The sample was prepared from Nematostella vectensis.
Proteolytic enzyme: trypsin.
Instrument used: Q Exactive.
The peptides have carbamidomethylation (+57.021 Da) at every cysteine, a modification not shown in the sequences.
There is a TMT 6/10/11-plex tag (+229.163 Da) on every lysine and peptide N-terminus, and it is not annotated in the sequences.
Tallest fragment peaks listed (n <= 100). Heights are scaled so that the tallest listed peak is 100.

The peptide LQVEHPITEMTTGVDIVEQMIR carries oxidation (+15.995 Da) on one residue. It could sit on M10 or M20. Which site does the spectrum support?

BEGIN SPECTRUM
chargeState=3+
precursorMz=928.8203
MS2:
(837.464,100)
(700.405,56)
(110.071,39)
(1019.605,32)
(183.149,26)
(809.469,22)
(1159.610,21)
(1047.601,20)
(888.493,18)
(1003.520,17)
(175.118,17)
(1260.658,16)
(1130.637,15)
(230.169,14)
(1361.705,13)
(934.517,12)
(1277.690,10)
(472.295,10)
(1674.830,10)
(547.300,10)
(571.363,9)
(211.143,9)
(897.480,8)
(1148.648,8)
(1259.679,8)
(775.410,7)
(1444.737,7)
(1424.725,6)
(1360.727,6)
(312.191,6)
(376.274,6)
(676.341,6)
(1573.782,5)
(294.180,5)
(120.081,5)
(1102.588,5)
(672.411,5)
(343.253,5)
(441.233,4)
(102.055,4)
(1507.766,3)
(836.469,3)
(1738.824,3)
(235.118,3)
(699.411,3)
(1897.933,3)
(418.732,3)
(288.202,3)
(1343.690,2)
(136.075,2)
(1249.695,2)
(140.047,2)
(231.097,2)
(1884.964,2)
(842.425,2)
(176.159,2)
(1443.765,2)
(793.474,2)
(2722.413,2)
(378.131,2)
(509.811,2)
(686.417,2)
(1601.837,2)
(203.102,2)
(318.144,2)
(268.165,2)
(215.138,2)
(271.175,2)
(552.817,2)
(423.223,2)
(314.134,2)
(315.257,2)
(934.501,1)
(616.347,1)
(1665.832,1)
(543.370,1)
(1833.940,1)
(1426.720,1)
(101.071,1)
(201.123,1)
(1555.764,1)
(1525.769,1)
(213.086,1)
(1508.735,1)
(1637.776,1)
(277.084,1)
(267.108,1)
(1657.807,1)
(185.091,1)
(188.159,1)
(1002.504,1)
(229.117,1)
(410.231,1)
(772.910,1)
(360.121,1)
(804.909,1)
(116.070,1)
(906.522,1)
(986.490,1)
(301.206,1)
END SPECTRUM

Site = M10; peptide = LQVEHPITEM(ox)TTGVDIVEQMIR. y7 at 888.493, y8 at 1003.520 and y10 at 1159.610 can be matched with the modification on M10, but not with it on M20.

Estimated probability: 0.99
Peaks accounted for: 175.118 is y1, 288.202 is y2, 547.300 is y4, 676.341 is y5, 775.410 is y6, 888.493 is y7, 1003.520 is y8, 1102.588 is y9, 1159.610 is y10, 1260.658 is y11, 1361.705 is y12, 1508.735 is y13, 1637.776 is y14, 1738.824 is y15, 343.253 is b1, 271.175 is y2-17, 986.490 is y8-17, 1343.690 is y12-18, 1444.737 is y13-64, 1573.782 is y14-64, 1674.830 is y15-64, 1884.964 is y17-64, 410.231 is b5-17^2+, 1130.637 is b8-17, 1259.679 is b9-17, 1507.766 is b11-17, 804.909 is b12-17^2+, 1665.832 is b13-17, 315.257 is a1, 294.180 is internal PIT-18, 312.191 is internal PIT, 360.121 is internal TEM(ox)-18, 378.131 is internal TEM(ox), 441.233 is internal PITE, 101.071 is Imm-Q, 102.055 is Imm-E, 110.071 is Imm-H, 230.169 is cleaved tag